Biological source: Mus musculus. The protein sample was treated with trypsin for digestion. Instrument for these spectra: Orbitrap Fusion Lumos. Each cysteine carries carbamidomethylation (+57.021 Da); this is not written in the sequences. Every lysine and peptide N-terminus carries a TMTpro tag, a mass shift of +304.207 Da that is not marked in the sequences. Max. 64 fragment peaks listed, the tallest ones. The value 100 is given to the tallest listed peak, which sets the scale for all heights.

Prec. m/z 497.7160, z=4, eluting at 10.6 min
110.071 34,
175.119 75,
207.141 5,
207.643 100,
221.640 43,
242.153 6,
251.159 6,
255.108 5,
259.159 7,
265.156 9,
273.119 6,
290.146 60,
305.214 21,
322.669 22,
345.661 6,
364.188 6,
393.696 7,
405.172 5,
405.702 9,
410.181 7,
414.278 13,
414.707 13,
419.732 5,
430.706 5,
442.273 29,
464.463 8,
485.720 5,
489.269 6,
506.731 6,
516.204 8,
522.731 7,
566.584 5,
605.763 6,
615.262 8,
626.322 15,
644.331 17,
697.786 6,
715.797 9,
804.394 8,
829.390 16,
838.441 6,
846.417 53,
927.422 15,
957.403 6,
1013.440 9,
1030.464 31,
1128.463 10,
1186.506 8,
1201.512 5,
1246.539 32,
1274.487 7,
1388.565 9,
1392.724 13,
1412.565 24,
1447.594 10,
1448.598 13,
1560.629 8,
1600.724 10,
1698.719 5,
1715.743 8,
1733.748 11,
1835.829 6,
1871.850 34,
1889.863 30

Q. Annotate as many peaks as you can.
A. 175.119 (y1+) | 290.146 (y2+) | 846.417 (y6+) | 221.640 (b1++) | 110.071 (immonium H) | 1246.539 (y10-H3PO4+) | 1030.464 (y8-H3PO4+) | 442.273 (b1+) | 322.669 (b3++) | 305.214 (tag ion) | 644.331 (b3+) | 829.390 (y6-NH3+) | 626.322 (b3-H2O+) | 414.278 (a1+) | 1448.598 (y12-H3PO4+) | 414.707 (y6-H2O++) | 1600.724 (b11-H3PO4+) | 265.156 (b2++) | 1715.743 (b12-H3PO4+) | 516.204 (y4-H2O+) | 522.731 (b7-H3PO4++) | 273.119 (y2-NH3+) | 345.661 (y5++) | 364.188 (b4-H2O++) | 405.172 (y3+) | 430.706 (b5++)

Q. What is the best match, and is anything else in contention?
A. HSDTDS(ph)DRREDDR
Certainty: 85%
Other possibilities: HSDT(ph)DSDRREDDR [15%]

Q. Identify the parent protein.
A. Translocation protein SEC62 (Sec62, Q8BU14), residues 340 to 352.

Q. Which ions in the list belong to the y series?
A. y1, y2, y3, y5 and y6.

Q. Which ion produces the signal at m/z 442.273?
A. m/z 442.273, ion b1+, the first residue (H), charge 1+.